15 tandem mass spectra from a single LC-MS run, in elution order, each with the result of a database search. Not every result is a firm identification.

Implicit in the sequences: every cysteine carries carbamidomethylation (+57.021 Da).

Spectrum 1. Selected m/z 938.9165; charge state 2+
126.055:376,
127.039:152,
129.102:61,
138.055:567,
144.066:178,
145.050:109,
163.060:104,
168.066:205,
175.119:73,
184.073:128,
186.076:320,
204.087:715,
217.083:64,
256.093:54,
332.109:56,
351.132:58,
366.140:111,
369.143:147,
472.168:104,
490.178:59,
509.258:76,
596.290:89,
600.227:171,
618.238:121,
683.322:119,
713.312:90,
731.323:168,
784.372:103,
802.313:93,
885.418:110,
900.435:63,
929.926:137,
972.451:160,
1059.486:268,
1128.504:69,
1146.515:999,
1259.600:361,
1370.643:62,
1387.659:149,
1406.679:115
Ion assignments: 129.102 [y(1)-H2O] | 217.083 [b(2)] | 332.109 [b(3)] | 472.168 [b(5)-H2O] | 490.178 [b(5)] | 509.258 [y(5)] | 596.290 [y(6)] | 600.227 [b(6)-H2O] | 618.238 [b(6)] | 683.322 [y(7)] | 713.312 [b(7)-H2O] | 731.323 [b(7)] | 784.372 [y(8)] | 885.418 [y(9)] | 972.451 [y(10)] | 1059.486 [y(11)] | 1128.504 [y(12)-H2O] | 1146.515 [y(12)] | 1259.600 [y(13)] | 1370.643 [y(14)-NH3] | 1387.659 [y(14)]
Call: TDDGTQISSSTTSSSSTSK - 99%
Modified residues: none | Precursor mass error: +0.2 ppm | Explained intensity: 48% | Cleavages seen: 12 of 18

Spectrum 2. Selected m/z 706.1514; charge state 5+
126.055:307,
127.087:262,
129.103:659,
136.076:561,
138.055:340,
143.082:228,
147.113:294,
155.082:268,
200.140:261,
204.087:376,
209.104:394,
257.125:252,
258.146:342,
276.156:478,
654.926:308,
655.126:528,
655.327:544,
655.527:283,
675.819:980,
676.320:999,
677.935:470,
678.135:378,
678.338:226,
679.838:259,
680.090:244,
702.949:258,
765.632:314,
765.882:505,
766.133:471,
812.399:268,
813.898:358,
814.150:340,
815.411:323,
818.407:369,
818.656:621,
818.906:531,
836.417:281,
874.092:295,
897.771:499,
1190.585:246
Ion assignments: 129.103 [y(1)-H2O] | 136.076 [imm Y] | 143.082 [b(2)] | 147.113 [y(1)] | 257.125 [b(4)] | 258.146 [y(2)-H2O] | 276.156 [y(2)] | 812.399 [y(24)³⁺] | 874.092 [y(26)³⁺] | 897.771 [y(27)³⁺] | 1190.585 [y(11)]
Call: AAGGPGGPTAVANAYSTGRGGVATSHATAYGGPRPDEK - 60%

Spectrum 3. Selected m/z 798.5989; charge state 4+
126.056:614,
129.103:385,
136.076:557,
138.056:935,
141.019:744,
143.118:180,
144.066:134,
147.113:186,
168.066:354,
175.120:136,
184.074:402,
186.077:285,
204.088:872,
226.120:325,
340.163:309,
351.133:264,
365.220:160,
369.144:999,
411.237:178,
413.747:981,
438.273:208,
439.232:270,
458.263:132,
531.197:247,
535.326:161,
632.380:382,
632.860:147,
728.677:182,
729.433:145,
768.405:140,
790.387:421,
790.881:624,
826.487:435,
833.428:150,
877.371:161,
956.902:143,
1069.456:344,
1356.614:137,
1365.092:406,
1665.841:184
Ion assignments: 129.103 [y(1)-H2O] | 136.076 [imm Y] | 143.118 [a(2)] | 147.113 [y(1)] | 956.902 [y(17)-H2O²⁺] | 1356.614 [y(11)]
Call: AVQCGVEYIGSPSGSNNDQEVIEACNEHK - 60%

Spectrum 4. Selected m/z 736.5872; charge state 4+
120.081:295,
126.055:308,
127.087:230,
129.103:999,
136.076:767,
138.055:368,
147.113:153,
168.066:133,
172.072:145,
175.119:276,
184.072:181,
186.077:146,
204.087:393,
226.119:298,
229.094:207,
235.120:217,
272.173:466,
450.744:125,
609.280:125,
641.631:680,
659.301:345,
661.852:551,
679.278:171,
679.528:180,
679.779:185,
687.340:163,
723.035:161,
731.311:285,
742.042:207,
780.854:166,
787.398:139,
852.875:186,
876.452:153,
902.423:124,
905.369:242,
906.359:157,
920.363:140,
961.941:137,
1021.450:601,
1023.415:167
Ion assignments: 120.081 [imm F] | 175.119 [y(1)] | 272.173 [y(2)] | 450.744 [y(7)²⁺] | 609.280 [y(15)³⁺] | 641.631 [y(16)³⁺] | 659.301 [y(5)] | 780.854 [y(13)²⁺] | 787.398 [y(6)] | 961.941 [y(16)²⁺] | 1021.450 [b(9)]
Call: KTDAFVEDDPHQSEAEEDLKEEEPR - 90%
Modified residues: none | Precursor mass error: +4.9 ppm | Explained intensity: 31% | Cleavages seen: 8 of 24 | Protein's organism: Bombyx mori

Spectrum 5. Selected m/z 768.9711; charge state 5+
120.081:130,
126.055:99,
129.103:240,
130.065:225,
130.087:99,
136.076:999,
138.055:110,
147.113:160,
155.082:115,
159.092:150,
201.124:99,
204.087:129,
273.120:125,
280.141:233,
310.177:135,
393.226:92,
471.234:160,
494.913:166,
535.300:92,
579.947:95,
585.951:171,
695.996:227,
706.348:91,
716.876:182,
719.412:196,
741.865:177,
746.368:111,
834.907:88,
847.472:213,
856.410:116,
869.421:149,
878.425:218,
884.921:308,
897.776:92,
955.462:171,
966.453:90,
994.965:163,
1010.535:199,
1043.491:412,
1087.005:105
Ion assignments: 129.103 [y(1)-H2O] | 130.087 [y(1)-NH3] | 136.076 [imm Y] | 147.113 [y(1)] | 155.082 [int. PG] | 159.092 [imm W] | 280.141 [b(3)] | 310.177 [y(2)] | 393.226 [b(4)] | 471.234 [b(15)³⁺] | 494.913 [b(16)³⁺] | 535.300 [b(6)] | 585.951 [b(18)³⁺] | 695.996 [y(21)³⁺] | 706.348 [b(15)²⁺] | 719.412 [y(7)] | 741.865 [b(16)²⁺] | 746.368 [y(15)²⁺] | 834.907 [b(17)²⁺] | 847.472 [y(9)] | 856.410 [y(17)²⁺] | 869.421 [b(18)-H2O²⁺] | 878.425 [b(18)²⁺] | 884.921 [y(18)²⁺] | 955.462 [b(20)²⁺] | 966.453 [y(19)²⁺] | 994.965 [y(20)²⁺] | 1010.535 [y(10)] | 1043.491 [y(21)²⁺] | 1087.005 [y(22)²⁺]
Call: AAHLAAHAQASTSHGAWSPGYGGYASDAHYGAPAAGLYK - 90%
Modified residues: none | Precursor mass error: +9.4 ppm | Explained intensity: 82% | Cleavages seen: 17 of 38 | Protein's organism: Bombyx mori

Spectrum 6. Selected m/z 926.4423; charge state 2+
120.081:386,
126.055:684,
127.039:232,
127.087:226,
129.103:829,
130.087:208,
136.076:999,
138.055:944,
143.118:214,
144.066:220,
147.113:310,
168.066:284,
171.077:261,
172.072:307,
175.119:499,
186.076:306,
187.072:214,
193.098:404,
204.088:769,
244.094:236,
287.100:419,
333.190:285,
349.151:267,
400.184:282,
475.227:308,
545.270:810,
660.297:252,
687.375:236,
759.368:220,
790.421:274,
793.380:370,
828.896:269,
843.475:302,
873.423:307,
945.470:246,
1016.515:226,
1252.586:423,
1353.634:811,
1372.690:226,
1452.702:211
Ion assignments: 136.076 [imm Y] | 172.072 [b(2)] | 175.119 [y(1)] | 287.100 [b(3)] | 333.190 [y(3)] | 400.184 [b(4)] | 545.270 [y(5)] | 660.297 [y(6)] | 759.368 [y(7)] | 945.470 [y(9)] | 1252.586 [y(12)] | 1353.634 [y(13)] | 1452.702 [y(14)]
Call: NGDLVTGSYSVVDPDGTR - 99%
Modified residues: none | Precursor mass error: +2.9 ppm | Explained intensity: 38% | Cleavages seen: 11 of 17 | Protein's organism: Bombyx mori

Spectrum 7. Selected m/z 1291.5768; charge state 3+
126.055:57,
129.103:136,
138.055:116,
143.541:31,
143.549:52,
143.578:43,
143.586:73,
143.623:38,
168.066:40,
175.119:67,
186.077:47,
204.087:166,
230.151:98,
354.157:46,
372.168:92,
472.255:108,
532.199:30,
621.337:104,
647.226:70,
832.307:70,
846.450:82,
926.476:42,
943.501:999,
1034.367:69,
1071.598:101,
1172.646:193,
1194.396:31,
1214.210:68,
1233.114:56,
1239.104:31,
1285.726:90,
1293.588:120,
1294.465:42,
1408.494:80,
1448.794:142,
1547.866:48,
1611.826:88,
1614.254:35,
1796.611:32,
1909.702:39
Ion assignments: 175.119 [y(1)] | 230.151 [int. TK] | 354.157 [b(3)-H2O] | 372.168 [b(3)] | 472.255 [y(8)²⁺] | 532.199 [b(4)] | 621.337 [y(5)] | 647.226 [b(5)] | 832.307 [b(7)] | 846.450 [y(7)] | 926.476 [y(8)-NH3] | 943.501 [y(8)] | 1034.367 [b(9)] | 1071.598 [y(9)] | 1172.646 [y(10)] | 1194.396 [b(10)] | 1233.114 [y(22)²⁺] | 1285.726 [y(11)] | 1408.494 [b(12)] | 1448.794 [y(12)] | 1547.866 [y(13)] | 1796.611 [b(16)] | 1909.702 [b(17)]
Call: SFHCDGQSDCVDGSDEIGCAQVYITKPPQPSYVR - 99%
Modified residues: only the fixed ones | Precursor mass error: +5.4 ppm | Explained intensity: 69% | Cleavages seen: 18 of 33

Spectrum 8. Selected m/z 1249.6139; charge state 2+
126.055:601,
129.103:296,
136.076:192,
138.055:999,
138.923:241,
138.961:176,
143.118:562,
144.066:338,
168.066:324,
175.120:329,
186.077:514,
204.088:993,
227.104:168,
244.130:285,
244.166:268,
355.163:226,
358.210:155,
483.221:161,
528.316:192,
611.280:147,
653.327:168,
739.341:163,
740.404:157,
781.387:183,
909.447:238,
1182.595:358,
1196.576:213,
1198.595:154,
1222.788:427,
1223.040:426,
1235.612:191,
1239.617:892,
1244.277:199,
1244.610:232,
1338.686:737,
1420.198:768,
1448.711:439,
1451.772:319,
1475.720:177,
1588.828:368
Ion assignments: 129.103 [y(1)-H2O] | 136.076 [imm Y] | 244.166 [y(2)] | 358.210 [y(3)] | 528.316 [y(5)] | 740.404 [y(7)]
Call: AGATCIGVIEHDGSIYNPDGINPK - 60%

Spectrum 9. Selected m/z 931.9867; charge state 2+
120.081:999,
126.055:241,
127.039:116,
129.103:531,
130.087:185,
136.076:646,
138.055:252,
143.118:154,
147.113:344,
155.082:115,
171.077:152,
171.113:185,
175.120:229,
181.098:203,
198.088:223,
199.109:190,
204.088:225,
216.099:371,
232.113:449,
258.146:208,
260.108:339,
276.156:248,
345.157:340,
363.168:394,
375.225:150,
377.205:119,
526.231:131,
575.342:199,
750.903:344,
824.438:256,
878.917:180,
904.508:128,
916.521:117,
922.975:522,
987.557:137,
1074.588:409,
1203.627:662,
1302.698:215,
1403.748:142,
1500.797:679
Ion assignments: 120.081 [imm F] | 129.103 [y(1)-H2O] | 130.087 [y(1)-NH3] | 147.113 [y(1)] | 171.113 [int. PT-CO] | 181.098 [int. PT-H2O] | 198.088 [b(2)-H2O] | 199.109 [int. PT] | 216.099 [b(2)] | 258.146 [y(2)-H2O] | 276.156 [y(2)] | 345.157 [b(3)-H2O] | 363.168 [b(3)] | 375.225 [y(3)] | 575.342 [y(5)] | 750.903 [y(14)²⁺] | 824.438 [y(15)²⁺] | 916.521 [y(8)] | 922.975 [p-H2O²⁺] | 987.557 [y(9)] | 1074.588 [y(10)] | 1203.627 [y(11)] | 1302.698 [y(12)] | 1403.748 [y(13)] | 1500.797 [y(14)]
Call: QSFPTVESANNLSLVEK - 99%
Modified residues: none | Precursor mass error: +9.0 ppm | Explained intensity: 70% | Cleavages seen: 12 of 16 | Protein's organism: Bombyx mori

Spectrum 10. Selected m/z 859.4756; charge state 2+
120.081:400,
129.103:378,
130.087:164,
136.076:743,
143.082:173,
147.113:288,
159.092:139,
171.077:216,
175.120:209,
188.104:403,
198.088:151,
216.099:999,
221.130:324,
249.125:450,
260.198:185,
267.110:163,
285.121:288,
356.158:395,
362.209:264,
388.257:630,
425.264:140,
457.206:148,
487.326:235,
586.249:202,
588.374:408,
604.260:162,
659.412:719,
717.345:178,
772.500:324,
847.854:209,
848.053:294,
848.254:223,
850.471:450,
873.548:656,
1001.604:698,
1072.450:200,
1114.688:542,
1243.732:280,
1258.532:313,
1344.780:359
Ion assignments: 129.103 [y(1)-H2O] | 130.087 [y(1)-NH3] | 147.113 [y(1)] | 188.104 [a(2)] | 198.088 [b(2)-H2O] | 216.099 [b(2)] | 260.198 [y(2)] | 285.121 [b(3)-H2O] | 356.158 [b(4)-H2O] | 388.257 [y(4)] | 457.206 [b(5)-H2O] | 487.326 [y(5)] | 586.249 [b(6)-H2O] | 588.374 [y(6)] | 604.260 [b(6)] | 659.412 [y(7)] | 717.345 [b(7)] | 772.500 [y(8)] | 850.471 [p-H2O²⁺] | 873.548 [y(9)] | 1001.604 [y(10)] | 1114.688 [y(11)] | 1243.732 [y(12)] | 1344.780 [y(13)]
Call: NTSATELQTIATVGALK - 99%
Modified residues: none | Precursor mass error: +6.3 ppm | Explained intensity: 67% | Cleavages seen: 13 of 16 | Protein's organism: Bombyx mori

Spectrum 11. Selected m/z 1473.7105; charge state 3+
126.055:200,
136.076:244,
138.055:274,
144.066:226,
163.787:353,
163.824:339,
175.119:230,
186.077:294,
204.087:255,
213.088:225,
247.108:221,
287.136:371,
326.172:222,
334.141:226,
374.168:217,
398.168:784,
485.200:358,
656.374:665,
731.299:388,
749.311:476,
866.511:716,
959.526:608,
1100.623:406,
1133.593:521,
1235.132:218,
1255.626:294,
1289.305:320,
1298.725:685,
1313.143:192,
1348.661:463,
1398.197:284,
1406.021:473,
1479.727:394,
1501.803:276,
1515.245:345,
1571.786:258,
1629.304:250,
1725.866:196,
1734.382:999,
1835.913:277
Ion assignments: 136.076 [imm Y] | 175.119 [y(1)] | 398.168 [b(3)] | 485.200 [b(4)] | 1571.786 [y(15)]
Call: YSFSVYDESTVIEVEPDSEVQPHLPSPTSPSEEAEIVIGR - 55%

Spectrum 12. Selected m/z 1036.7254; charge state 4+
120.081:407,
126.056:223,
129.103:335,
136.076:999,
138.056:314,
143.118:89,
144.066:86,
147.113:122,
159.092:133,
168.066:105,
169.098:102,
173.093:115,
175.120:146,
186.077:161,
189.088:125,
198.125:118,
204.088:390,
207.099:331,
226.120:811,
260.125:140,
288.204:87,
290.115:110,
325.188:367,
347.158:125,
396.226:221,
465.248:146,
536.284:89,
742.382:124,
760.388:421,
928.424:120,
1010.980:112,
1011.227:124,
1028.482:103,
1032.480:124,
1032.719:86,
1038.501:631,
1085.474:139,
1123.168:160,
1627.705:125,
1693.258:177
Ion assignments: 120.081 [imm F] | 136.076 [imm Y] | 189.088 [y(2)-H2O] | 207.099 [y(2)] | 260.125 [y(3)-H2O] | 290.115 [b(3)-H2O] | 325.188 [int. PQV] | 347.158 [y(4)-H2O] | 396.226 [int. PQVA] | 742.382 [y(8)-H2O] | 760.388 [y(8)] | 1032.480 [p-NH3⁴⁺] | 1627.705 [b(30)-NH3²⁺]
Call: GSYSYTNTDGKPETITYFADETGYHAQGESIPQVASATS - 60%

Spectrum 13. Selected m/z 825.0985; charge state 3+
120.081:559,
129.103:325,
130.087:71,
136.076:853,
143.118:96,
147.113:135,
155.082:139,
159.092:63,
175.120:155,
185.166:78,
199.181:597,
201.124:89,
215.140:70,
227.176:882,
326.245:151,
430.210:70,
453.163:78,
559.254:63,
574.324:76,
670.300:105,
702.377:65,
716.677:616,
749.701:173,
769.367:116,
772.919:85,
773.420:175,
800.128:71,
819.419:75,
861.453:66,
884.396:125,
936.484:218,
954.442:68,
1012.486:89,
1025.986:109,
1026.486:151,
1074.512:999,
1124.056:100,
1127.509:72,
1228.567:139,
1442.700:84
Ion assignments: 120.081 [imm F] | 155.082 [int. PG] | 175.120 [y(1)] | 199.181 [a(2)] | 215.140 [int. TL] | 227.176 [b(2)] | 326.245 [b(3)] | 430.210 [int. PGFQ] | 559.254 [int. PGFQE] | 670.300 [y(5)] | 716.677 [y(18)³⁺] | 749.701 [y(19)³⁺] | 769.367 [y(6)] | 819.419 [p-NH3³⁺] | 884.396 [y(7)] | 1012.486 [y(8)] | 1025.986 [y(17)²⁺] | 1026.486 [y(17)²⁺ 13C] | 1074.512 [y(18)²⁺] | 1228.567 [y(10)] | 1442.700 [y(12)]
Call: LLVPGFQEFTLTDKDVSCTFR - 99%
Modified residues: only the fixed ones | Precursor mass error: +15.3 ppm | Explained intensity: 66% | Cleavages seen: 10 of 20

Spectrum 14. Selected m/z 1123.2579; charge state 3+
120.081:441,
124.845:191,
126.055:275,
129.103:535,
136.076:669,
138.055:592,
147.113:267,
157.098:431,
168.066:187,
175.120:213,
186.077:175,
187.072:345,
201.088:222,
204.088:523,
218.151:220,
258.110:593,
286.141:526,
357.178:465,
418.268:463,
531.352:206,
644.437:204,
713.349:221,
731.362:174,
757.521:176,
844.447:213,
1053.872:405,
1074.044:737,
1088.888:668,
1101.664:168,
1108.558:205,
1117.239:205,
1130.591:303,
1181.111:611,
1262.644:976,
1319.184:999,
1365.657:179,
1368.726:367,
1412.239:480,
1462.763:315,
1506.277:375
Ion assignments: 129.103 [a(2)] | 136.076 [imm Y] | 147.113 [y(1)] | 157.098 [b(2)] | 187.072 [int. GE] | 201.088 [int. EA] | 218.151 [y(2)] | 258.110 [int. GEA] | 286.141 [b(3)] | 357.178 [b(4)] | 418.268 [y(4)] | 531.352 [y(5)] | 644.437 [y(6)] | 713.349 [b(8)-H2O] | 731.362 [b(8)] | 757.521 [y(7)] | 844.447 [b(9)] | 1074.044 [y(19)²⁺] | 1101.664 [y(10)] | 1108.558 [b(11)] | 1117.239 [p-H2O³⁺] | 1130.591 [y(20)²⁺] | 1181.111 [y(21)²⁺] | 1262.644 [y(22)²⁺] | 1319.184 [y(23)²⁺] | 1368.726 [y(24)²⁺] | 1412.239 [y(25)²⁺] | 1462.763 [y(26)²⁺] | 1506.277 [y(27)²⁺]
Call: VGEASTSVLYTIGEETEEDKQTQDILLSLAK - 99%
Modified residues: none | Precursor mass error: +17.5 ppm | Explained intensity: 75% | Cleavages seen: 18 of 30

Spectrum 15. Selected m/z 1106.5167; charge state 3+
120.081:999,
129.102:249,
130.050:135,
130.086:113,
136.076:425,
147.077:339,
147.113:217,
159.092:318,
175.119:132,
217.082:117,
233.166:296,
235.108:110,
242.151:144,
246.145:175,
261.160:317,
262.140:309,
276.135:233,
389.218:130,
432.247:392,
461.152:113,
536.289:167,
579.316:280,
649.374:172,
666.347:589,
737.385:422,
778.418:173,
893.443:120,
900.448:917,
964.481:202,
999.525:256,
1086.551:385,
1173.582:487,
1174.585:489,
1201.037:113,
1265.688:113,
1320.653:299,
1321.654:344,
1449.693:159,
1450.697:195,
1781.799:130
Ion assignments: 120.081 [imm F] | 129.102 [y(1)-H2O] | 130.086 [y(1)-NH3] | 136.076 [imm Y] | 147.113 [y(1)] | 217.082 [int. SE] | 233.166 [a(2)] | 235.108 [int. FS] | 242.151 [int. QL] | 261.160 [b(2)] | 262.140 [y(2)] | 276.135 [int. FQ] | 389.218 [int. IFQ] | 432.247 [y(4)] | 461.152 [int. DSEE] | 536.289 [b(4)] | 579.316 [y(5)] | 649.374 [b(5)] | 666.347 [y(6)] | 737.385 [y(7)] | 778.418 [b(6)] | 893.443 [b(7)] | 900.448 [y(8)] | 964.481 [b(8)] | 999.525 [y(9)] | 1086.551 [y(10)] | 1173.582 [y(11)] | 1174.585 [y(11) 13C] | 1320.653 [y(12)] | 1321.654 [y(12) 13C] | 1449.693 [y(13)] | 1450.697 [y(13) 13C]
Call: FIFQLEDASNDGSIDSEEFSSVYASFGLDK - 99%
Modified residues: none | Precursor mass error: +10.5 ppm | Explained intensity: 87% | Cleavages seen: 18 of 29 | Protein's organism: Bombyx mori

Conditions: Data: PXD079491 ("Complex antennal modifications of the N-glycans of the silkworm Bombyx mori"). The origin of the sample is Bombyx mori. Sample conditions: extract: HILIC glycopeptide enrichment, trypsin in-solution digest. Digest: trypsin. Spectra were acquired by HCD fragmentation; the instrument was Q Exactive HF.